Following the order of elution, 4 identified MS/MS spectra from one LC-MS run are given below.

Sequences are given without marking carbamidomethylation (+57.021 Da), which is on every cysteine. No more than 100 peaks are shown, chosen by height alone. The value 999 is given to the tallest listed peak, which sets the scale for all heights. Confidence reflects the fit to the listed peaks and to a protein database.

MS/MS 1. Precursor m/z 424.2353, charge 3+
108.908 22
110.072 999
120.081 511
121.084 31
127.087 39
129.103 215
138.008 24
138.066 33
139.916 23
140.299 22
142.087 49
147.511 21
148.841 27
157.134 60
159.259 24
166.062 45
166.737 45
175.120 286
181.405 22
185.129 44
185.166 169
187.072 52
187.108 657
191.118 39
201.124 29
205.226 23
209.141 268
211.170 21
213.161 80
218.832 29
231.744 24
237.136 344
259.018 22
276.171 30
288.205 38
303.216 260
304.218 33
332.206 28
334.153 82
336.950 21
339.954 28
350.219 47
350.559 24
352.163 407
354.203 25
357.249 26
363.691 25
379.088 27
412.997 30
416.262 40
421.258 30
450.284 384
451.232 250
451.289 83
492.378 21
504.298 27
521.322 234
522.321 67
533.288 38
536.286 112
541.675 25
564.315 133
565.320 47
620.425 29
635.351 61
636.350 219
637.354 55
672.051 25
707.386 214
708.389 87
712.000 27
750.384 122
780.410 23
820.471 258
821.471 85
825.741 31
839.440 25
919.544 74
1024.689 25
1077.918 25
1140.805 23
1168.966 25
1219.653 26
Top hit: DVHVLADAFKR (very strong)
Calculated mass: 1269.6830 Da; Source protein: Phosphatidylinositol 3-kinase regulatory subunit alpha (PIK3R1, P27986)
Matched peaks:
m/z 175.120: y1+
m/z 303.216: y2+
m/z 450.284: y3+
m/z 521.322: y4+
m/z 636.350: y5+
m/z 707.386: y6+
m/z 820.471: y7+
m/z 919.544: y8+
m/z 352.163: b3+
m/z 451.232: b4+
m/z 564.315: b5+
m/z 635.351: b6+
m/z 750.384: b7+
m/z 504.298: y4-NH3+
m/z 334.153: b3-H2O+
m/z 187.108: a2+
m/z 157.134: internal LA-CO
m/z 185.129: internal LA
m/z 185.166: internal VL-CO
m/z 187.072: internal AD
m/z 209.141: internal VH-CO
m/z 213.161: internal VL
m/z 237.136: internal VH
m/z 276.171: internal FK
m/z 350.219: internal HVL
m/z 421.258: internal HVLA
m/z 110.072: immonium H
m/z 120.081: immonium F
m/z 121.084: immonium F isotope
m/z 304.218: y2+ isotope
m/z 451.289: y3+ isotope
m/z 522.321: y4+ isotope
m/z 565.320: b5+ isotope
m/z 637.354: y5+ isotope
m/z 708.389: y6+ isotope
m/z 821.471: y7+ isotope

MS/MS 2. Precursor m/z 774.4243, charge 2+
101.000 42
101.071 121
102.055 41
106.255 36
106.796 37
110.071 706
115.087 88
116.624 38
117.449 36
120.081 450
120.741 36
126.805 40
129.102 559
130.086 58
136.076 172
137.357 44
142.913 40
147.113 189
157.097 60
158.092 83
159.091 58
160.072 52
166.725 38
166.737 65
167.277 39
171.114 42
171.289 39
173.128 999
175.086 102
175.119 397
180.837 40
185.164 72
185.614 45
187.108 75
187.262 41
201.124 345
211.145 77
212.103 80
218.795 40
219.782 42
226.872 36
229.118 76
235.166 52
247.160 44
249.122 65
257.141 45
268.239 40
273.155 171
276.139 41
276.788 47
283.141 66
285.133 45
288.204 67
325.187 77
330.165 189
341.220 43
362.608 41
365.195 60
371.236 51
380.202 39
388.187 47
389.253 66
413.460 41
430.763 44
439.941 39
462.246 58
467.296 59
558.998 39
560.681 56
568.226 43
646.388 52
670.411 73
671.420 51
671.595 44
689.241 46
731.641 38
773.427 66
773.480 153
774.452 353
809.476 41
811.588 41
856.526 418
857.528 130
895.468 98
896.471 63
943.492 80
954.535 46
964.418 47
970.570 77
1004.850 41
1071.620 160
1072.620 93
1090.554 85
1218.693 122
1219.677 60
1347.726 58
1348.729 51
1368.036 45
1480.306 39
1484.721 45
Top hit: TVQ[+0.9840]FTNPLKETLR (very strong)
Calculated mass: 1546.8355 Da
Matched peaks:
m/z 175.119: y1+
m/z 288.204: y2+
m/z 389.253: y3+
m/z 646.388: y5+
m/z 856.526: y7+
m/z 970.570: y8+
m/z 1071.620: y9+
m/z 1218.693: y10+
m/z 1347.726: y11+
m/z 201.124: b2+
m/z 330.165: b3+
m/z 158.092: y1-NH3+
m/z 371.236: y3-H2O+
m/z 173.128: a2+
m/z 325.187: internal NPL
m/z 102.055: immonium E
m/z 120.081: immonium F
m/z 857.528: y7+ isotope
m/z 1072.620: y9+ isotope
m/z 1348.729: y11+ isotope

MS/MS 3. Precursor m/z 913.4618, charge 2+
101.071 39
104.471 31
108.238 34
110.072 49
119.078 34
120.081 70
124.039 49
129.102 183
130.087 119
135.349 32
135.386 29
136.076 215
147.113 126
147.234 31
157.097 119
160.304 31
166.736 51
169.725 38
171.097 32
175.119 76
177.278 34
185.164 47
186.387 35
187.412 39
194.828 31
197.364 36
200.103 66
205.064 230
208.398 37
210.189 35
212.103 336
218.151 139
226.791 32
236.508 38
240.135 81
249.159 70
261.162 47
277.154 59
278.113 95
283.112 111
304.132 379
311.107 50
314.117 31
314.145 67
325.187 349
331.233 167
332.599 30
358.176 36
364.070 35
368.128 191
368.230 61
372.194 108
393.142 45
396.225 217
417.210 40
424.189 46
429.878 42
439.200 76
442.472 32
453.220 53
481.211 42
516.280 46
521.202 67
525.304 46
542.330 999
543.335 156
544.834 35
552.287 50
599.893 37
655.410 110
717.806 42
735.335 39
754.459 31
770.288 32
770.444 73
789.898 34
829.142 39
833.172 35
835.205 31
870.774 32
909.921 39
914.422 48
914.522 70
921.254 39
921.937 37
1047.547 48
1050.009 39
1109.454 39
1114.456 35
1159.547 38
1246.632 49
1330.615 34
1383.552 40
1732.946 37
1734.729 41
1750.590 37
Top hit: VGM[+15.9949]YLAQNYDIPNLAK (very strong)
Calculated mass: 1824.9080 Da; Source protein: Short transmembrane mitochondrial protein 1 (STMP1, E0CX11)
Matched peaks:
m/z 147.113: y1+
m/z 218.151: y2+
m/z 331.233: y3+
m/z 542.330: y5+
m/z 655.410: y6+
m/z 770.444: y7+
m/z 1047.547: y9+
m/z 1246.632: y11+
m/z 157.097: b2+
m/z 304.132: b3+
m/z 130.087: y1-NH3+
m/z 525.304: y5-NH3+
m/z 240.135: b3-CH4SO+
m/z 516.280: b5-CH4SO+
m/z 129.102: a2+
m/z 314.145: internal AQN
m/z 325.187: internal IPN
m/z 368.128: internal GM[+15.9949]Y
m/z 393.142: internal NYD
m/z 396.225: internal PNLA
m/z 424.189: internal M[+15.9949]YL
m/z 481.211: internal GM[+15.9949]YL
m/z 521.202: internal QNYD
m/z 101.071: immonium Q
m/z 136.076: immonium Y
m/z 543.335: y5+ isotope

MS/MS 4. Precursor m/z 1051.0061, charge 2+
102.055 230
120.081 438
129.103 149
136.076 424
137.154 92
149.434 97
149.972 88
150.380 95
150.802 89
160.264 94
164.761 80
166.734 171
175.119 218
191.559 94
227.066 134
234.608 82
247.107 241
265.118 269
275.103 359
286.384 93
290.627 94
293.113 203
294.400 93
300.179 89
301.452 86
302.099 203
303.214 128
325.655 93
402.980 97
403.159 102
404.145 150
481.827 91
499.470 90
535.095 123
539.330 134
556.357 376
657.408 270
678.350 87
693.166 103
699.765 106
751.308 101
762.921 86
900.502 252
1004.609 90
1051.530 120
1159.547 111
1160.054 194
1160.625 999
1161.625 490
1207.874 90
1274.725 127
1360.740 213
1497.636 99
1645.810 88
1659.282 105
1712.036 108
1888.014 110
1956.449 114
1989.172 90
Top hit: EYEDGFSLPYGWTPGVKR (strong)
Calculated mass: 2099.9953 Da; Source protein: Myeloperoxidase (MPO, P05164)
Matched peaks:
m/z 175.119: y1+
m/z 303.214: y2+
m/z 556.357: y5+
m/z 657.408: y6+
m/z 900.502: y8+
m/z 1160.625: y10+
m/z 1360.740: y12+
m/z 293.113: b2+
m/z 539.330: y5-NH3+
m/z 275.103: b2-H2O+
m/z 404.145: b3-H2O+
m/z 102.055: a1+
m/z 265.118: a2+
m/z 302.099: internal EDG
m/z 120.081: immonium F
m/z 136.076: immonium Y
m/z 1161.625: y10+ isotope

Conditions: Derived from Homo sapiens. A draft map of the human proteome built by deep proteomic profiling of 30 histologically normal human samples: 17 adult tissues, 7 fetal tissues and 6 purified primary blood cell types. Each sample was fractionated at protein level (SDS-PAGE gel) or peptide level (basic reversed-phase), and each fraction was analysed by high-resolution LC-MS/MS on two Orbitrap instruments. Recorded for this sample: clinical group: histologically normal; time: adult; material: B cells; extract: basic reversed-phase peptide fractionation; method: basic reversed-phase fractionation, LTQ Orbitrap Velos; fraction: 09. Fragmented using HCD.